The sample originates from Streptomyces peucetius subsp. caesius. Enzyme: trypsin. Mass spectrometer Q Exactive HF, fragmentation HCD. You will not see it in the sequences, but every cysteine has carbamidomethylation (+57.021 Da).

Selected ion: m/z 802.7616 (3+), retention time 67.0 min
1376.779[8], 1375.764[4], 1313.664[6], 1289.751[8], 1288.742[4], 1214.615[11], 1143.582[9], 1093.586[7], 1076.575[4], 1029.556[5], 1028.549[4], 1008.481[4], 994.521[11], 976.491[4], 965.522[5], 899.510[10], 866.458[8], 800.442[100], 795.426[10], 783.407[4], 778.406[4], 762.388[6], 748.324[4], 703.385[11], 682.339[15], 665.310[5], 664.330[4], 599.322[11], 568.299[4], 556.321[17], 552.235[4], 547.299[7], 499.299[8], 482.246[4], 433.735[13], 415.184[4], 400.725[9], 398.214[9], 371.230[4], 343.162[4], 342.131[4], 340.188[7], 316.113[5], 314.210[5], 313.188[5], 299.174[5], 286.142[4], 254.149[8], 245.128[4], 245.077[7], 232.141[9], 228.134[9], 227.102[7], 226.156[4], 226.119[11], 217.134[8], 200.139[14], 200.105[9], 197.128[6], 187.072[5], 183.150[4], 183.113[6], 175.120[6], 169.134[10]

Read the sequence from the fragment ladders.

The precursor appears at m/z 802.7616 with charge 3+; its neutral mass is 2405.263 Da.

Stepping through the y ions from the C-terminus, beginning from water plus a proton (19.018):
y1 175.120: +156.102 = R
y2 232.141: +57.021 = G
y(n) 499.299: +267.158 = an unassigned stretch
y(n) 556.321: +57.022 = G
y(n) 703.385: +147.064 = F
y(n) 800.442: +97.057 = P
y(n) 899.510: +99.068 = V
y(n) 1028.549: +129.039 = E
y(n) 1143.582: +115.033 = D
y(n) 1214.615: +71.033 = A
Going from the last y ion to the whole peptide (MH+): 1191.66 = an unassigned stretch

b ladder from the N-terminus, baseline proton = 1.007:
b2 228.134: +227.127 = perhaps A + R, or L/I + N, or Q + V (order unknown)
b3 343.162: +115.028 = D
b(n) 682.339: +339.177 = an unassigned stretch
b(n) 795.426: +113.087 = L/I
b(n) 866.458: +71.032 = A
b(n) 994.521: +128.063 = Q
b(n) 1093.586: +99.065 = V

The complement of y 1214.615 lies 99.08 from b 1093.586: V

That gives <gap 227.127>D<gap 339.177>LAQVVADEVPFG<gap 267.158>GR; these steps do not settle the rest. Any L could be I.

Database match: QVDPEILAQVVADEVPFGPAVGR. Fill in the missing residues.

227.127 Da is QV, whose residues add up to 227.127.
339.177 Da is PEI, whose residues add up to 339.179.
267.158 Da is PAV, whose residues add up to 267.158.
Calculated mass 2405.259 Da; observed 2405.263 Da.

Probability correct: 99%
Peak labels: {"175.120": "y1", "232.141": "y2", "499.299": "y5", "556.321": "y6", "703.385": "y7", "800.442": "y8", "400.725": "y8^2+", "899.510": "y9", "1028.549": "y10", "1143.582": "y11", "1214.615": "y12", "228.134": "b2", "343.162": "b3", "682.339": "b6", "795.426": "b7", "866.458": "b8", "994.521": "b9", "1093.586": "b10", "783.407": "y8-NH3", "762.388": "y15-NH3^2+", "552.235": "b5-NH3", "664.330": "b6-H2O", "665.310": "b6-NH3", "778.406": "b7-NH3", "200.139": "a2", "169.134": "VP-CO internal", "187.072": "AD internal", "197.128": "VP internal", "200.105": "AQ internal", "217.134": "PF-CO internal", "226.119": "GPA internal", "227.102": "PE internal", "245.077": "DE internal", "245.128": "PF internal", "286.142": "VAD internal", "313.188": "LAQ internal", "316.113": "ADE internal", "340.188": "PEI internal", "342.131": "DPE internal", "415.184": "VADE internal", "1029.556": "y10 iso1"}